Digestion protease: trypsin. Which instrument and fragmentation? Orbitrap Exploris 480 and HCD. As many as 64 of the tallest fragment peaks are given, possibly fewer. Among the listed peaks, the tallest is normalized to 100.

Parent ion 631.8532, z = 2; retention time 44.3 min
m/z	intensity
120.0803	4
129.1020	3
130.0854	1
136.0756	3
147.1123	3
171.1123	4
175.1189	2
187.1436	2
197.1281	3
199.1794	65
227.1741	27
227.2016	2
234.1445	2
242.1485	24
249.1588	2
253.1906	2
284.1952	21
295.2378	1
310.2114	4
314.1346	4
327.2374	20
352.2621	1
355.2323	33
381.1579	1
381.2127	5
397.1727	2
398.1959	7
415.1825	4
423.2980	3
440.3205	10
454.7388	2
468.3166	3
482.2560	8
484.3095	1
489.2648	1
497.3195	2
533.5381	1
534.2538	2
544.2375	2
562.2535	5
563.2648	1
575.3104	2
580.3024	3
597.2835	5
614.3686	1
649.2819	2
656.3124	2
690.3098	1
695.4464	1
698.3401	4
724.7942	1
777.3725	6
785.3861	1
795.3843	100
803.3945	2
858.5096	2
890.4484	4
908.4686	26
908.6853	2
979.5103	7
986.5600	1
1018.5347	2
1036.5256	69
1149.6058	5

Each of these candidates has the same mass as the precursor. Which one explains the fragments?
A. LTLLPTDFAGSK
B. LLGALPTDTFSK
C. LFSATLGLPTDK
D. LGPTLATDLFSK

B fits best. b and y ions with a match: 4 for A, 18 for B, 3 for C and 6 for D.

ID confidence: 0.99
Fragment matches:
y7 795.3843
y10 1036.5256
a2 199.1794
b4 355.2323
b2 227.1741
y8 908.4686
internal LGA 242.1485
b3 284.1952
a4 327.2374
a5 440.3205
y4 482.2560
y7^2+ 398.1959
y9 979.5103
y7-18 777.3725
y11 1149.6058
y5 597.2835
y3 381.2127
internal PTD 314.1346
internal PTDT 415.1825
y8-18 890.4484
Imm-F 120.0803
y6 698.3401
internal LG 171.1123
b5 468.3166
y1-18 129.1020
y1 147.1123
internal PTDTFS 649.2819
y8^2+ 454.7388
y2 234.1445
y11^2+ 575.3104
y1-17 130.0854